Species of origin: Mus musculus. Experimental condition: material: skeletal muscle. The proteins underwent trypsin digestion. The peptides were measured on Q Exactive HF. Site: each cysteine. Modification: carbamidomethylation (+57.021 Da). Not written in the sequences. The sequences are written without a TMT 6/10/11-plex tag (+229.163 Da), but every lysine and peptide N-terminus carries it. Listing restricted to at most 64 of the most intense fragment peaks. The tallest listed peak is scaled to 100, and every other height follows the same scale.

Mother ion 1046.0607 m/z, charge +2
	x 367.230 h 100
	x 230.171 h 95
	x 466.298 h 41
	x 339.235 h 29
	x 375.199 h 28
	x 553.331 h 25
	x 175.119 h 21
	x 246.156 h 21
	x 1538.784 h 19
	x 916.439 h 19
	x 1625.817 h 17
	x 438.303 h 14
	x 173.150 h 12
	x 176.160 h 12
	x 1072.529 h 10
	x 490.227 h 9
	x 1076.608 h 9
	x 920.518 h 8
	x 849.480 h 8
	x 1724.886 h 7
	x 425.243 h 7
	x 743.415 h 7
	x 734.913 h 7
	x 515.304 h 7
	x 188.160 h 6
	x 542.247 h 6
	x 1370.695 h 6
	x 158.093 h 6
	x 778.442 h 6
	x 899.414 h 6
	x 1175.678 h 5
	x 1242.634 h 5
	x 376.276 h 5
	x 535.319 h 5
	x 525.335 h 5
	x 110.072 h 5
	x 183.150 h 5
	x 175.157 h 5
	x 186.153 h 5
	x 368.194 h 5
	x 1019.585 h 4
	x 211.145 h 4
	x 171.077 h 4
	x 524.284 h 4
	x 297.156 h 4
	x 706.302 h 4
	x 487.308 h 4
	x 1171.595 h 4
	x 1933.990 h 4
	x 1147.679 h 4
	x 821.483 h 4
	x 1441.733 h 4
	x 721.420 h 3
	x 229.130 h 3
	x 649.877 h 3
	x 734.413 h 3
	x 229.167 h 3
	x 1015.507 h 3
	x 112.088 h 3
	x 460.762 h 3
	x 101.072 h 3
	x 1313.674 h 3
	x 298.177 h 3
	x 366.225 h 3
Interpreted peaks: 110.07 Imm-H, 112.09 Imm-R-NH3, 158.09 y1-NH3, 175.12 y1, 183.15 internal-PL-CO, 211.15 internal-PL, 229.13 y2-NH3, 230.17 whole tag, 246.16 y2, 297.16 internal-PAGA, 298.18 internal-PLS, 339.24 a1, 367.23 b1, 368.19 internal-PAGAA, 375.20 y3, 438.30 a2, 466.30 b2, 490.23 y4, 525.34 a3, 535.32 b3-H2O, 542.25 internal-PLSED, 553.33 b3, 706.30 y6, 721.42 b5, 778.44 b6, 821.48 a7, 849.48 b7, 899.41 y8-NH3, 916.44 y8, 920.52 b8, 1015.51 y9, 1019.59 b9, 1072.53 y10, 1076.61 b10, 1147.68 a11, 1171.60 y11, 1175.68 b11, 1242.63 y12, 1313.67 y13, 1370.70 y14, 1441.73 y15, 1538.78 y16, 1625.82 y17, 1724.89 y18
Plausible peptides:
1. HVSPAGAAVGVPLSEDEAR 0.99
Elemental formula: C87[13C]4H148N25[15N]O30 | Monoisotopic mass: 2090.0959 Da | Mass error: +5.2 ppm | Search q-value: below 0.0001 | Organism: Mus musculus | Precursor neutral mass: 2090.107 Da | Order taken from the database: P12-L13, S14-E15